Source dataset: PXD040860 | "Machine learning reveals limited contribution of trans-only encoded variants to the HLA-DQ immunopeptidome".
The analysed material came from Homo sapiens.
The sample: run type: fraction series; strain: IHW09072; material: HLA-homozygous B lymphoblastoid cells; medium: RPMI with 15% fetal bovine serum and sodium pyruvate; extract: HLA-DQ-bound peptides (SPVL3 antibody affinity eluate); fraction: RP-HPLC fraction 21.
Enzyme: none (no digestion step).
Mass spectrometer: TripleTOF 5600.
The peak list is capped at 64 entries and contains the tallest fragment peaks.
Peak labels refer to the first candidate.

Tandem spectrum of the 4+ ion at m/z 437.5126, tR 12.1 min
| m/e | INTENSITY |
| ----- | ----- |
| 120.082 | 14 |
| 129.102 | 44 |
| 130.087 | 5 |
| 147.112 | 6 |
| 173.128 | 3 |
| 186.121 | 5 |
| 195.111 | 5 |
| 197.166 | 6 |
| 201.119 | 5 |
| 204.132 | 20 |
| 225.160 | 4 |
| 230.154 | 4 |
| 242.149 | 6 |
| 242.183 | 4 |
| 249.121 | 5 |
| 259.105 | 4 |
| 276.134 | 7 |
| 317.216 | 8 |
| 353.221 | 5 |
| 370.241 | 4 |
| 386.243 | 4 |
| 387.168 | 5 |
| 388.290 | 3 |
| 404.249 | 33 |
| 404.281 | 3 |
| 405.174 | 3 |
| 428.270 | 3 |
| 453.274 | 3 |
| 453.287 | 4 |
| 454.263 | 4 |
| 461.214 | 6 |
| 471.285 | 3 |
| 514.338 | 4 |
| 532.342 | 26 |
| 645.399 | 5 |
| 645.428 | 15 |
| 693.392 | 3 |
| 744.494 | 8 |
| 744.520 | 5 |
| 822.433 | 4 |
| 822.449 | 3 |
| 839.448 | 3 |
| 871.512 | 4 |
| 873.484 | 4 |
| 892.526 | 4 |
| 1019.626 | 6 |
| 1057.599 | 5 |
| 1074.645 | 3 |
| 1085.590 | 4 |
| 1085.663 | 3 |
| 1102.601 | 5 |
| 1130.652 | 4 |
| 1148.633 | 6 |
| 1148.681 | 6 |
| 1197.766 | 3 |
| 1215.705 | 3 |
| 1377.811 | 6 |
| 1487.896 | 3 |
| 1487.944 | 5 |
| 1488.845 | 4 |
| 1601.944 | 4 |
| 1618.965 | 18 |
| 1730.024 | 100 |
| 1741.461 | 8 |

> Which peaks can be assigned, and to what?
y1 147.11, y2 204.13, y3 317.22, y4 404.25, y5 532.34, y6 645.43, y7 744.49, y9 1019.63, y10 1148.68, y12 1377.81, y14 1618.97, b2 242.18, b3 370.24, b4 471.29, b9 1102.60, b10 1215.71, y1-H2O 129.10, y1-NH3 130.09, y2-H2O 186.12, y4-H2O 386.24, y5-H2O 514.34, y8-NH3++ 428.27, y10-H2O 1130.65, y13-NH3 1488.85, y14-NH3 1601.94, b2-NH3 225.16, b3-NH3 353.22, b4-H2O 453.29, b4-NH3 454.26, b9-NH3 1085.59, internal-LQ 242.15, internal-FQ 276.13, internal-EFQ 405.17, immonium F 120.08

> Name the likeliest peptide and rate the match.
KLQTKEFQVLKSLGK 99%

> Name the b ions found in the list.
b2, b3, b4, b9 and b10.

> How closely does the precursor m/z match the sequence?
We calculate m/z 437.5174, so the error is -10.9 ppm.

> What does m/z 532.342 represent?
The peak at m/z 532.342 is the ion y5, which here means the last 5 residues (KSLGK), charge 1+.

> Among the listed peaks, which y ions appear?
y1, y2, y3, y4, y5, y6, y7, y9, y10, y12 and y14.